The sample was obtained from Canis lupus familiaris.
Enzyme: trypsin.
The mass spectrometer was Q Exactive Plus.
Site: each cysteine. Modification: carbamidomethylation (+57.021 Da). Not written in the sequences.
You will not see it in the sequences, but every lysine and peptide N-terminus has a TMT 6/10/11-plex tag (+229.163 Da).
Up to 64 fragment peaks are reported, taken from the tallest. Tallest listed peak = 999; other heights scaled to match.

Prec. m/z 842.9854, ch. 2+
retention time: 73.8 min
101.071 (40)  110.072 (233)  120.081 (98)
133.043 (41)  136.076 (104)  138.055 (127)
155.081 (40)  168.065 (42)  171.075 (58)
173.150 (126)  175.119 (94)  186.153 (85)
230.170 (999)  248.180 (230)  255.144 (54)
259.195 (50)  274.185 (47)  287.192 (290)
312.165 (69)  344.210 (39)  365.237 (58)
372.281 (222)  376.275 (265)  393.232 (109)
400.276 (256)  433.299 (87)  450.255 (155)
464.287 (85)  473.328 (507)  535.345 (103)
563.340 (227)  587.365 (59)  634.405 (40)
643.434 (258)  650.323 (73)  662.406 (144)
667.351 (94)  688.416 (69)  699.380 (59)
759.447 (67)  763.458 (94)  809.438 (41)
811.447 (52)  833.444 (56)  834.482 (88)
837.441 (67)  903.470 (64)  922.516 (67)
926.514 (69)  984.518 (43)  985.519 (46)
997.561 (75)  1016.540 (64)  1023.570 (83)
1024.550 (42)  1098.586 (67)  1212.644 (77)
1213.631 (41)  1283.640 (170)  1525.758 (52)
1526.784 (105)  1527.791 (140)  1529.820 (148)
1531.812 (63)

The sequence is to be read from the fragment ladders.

With a charge of 2+, the precursor at m/z 842.9854 amounts to 1683.956 Da as a neutral molecule.

y ladder (C-terminus first), start = water + proton (19.018):
y1 376.275: +357.257 = K(+229.16)
y2 473.328: +97.053 = P
y3 587.365: +114.037 = N
y4 688.416: +101.051 = T
y5 759.447: +71.031 = A
y6 922.516: +163.069 = Y
y7 1023.570: +101.054 = T
Gap between the last y ion and the whole peptide (MH+): 661.39 = an unread stretch

b series (read from the N-terminus; start 1.007, a proton):
b1 393.232: +392.225 = Y with the terminal +229.16
b2 450.255: +57.023 = G
b3 563.340: +113.085 = L/I
b4 662.406: +99.066 = V
b5 763.458: +101.052 = T
b6 926.514: +163.056 = Y
b7 997.561: +71.047 = A
b9 1212.644: +215.083 = tentatively N + T, or Q + S, order unknown
MH+ - H2O - last b ion: 454.31 = tentatively K(+229.16) + P, order unknown

The peptide assignment is YGLVTYATNPK, for which the calculated mass is 1683.960 Da. The mass differences alone cannot distinguish L from I.

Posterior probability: 99%
Peak annotations: 376.275: y(1) +K, 473.328: y(2) +P, 587.365: y(3) +N, 688.416: y(4) +T, 759.447: y(5) +A, 922.516: y(6) +Y, 1023.570: y(7) +T, 393.232: b(1) +Y, 450.255: b(2) +G, 563.340: b(3) +L, 662.406: b(4) +V, 763.458: b(5) +T, 926.514: b(6) +Y, 997.561: b(7) +A, 1098.586: b(8) +T, 1212.644: b(9) +N, 365.237: a(1), 535.345: a(3), 834.482: prec-NH3++, 136.076: immonium Y, 230.170: intact tag